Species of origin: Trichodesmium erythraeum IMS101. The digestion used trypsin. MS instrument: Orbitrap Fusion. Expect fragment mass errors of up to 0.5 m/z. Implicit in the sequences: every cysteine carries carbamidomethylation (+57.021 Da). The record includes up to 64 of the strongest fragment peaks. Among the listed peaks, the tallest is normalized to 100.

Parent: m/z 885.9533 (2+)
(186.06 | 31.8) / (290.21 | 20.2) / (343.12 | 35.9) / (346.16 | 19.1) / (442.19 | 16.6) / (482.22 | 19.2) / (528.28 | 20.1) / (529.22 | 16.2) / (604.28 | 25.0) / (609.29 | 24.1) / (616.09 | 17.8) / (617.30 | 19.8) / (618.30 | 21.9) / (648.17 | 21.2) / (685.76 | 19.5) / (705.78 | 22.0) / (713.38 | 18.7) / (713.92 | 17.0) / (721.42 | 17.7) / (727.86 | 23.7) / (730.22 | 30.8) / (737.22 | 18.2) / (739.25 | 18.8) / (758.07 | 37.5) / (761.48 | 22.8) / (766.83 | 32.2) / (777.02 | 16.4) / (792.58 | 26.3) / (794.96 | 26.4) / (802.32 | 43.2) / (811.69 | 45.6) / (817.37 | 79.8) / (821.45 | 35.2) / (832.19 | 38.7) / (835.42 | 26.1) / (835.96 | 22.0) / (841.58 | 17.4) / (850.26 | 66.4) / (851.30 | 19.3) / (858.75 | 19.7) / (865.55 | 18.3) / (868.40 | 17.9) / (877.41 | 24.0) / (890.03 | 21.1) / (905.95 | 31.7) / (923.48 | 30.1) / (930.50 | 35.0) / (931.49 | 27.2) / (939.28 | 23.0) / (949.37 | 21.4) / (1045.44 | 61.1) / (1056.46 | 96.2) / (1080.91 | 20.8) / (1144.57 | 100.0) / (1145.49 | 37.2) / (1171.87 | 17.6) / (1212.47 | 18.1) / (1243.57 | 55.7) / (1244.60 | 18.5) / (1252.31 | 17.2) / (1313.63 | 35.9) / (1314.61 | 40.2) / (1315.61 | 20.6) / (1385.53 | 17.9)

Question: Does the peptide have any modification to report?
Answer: No, none to report.

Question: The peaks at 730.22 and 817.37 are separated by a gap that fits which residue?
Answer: A difference of 87.15 is observed; it matches serine (S), residue mass 87.03.

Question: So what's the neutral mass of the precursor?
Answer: It is 1769.892 Da, since (m/z − 1.00728) × 2 gives that value.

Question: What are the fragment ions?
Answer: 290.21 y2 | 730.22 y6 | 817.37 y7 | 930.50 y8 | 1045.44 y9 | 1144.57 y10 | 1243.57 y11 | 1314.61 y12 | 1385.53 y13 | 186.06 b2 | 528.28 b6 | 713.38 y6-17 | 727.86 y14-18(2+) | 609.29 b7-18 | 1145.49 y10 isotope | 1244.60 y11 isotope | 1315.61 y12 isotope

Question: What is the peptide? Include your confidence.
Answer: GQISAAVVDISPQSQDR
ID confidence: very high

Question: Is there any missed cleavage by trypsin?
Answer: Missed sites: 0.

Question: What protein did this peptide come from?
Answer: Phycocyanobilin:ferredoxin oxidoreductase (pcyA, Q10X61), residues 108 to 124.

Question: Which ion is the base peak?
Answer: The ion y10 accounts for m/z 1144.57: the last 10 residues (VDISPQSQDR), charge 1+.

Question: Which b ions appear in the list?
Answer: b2 and b6.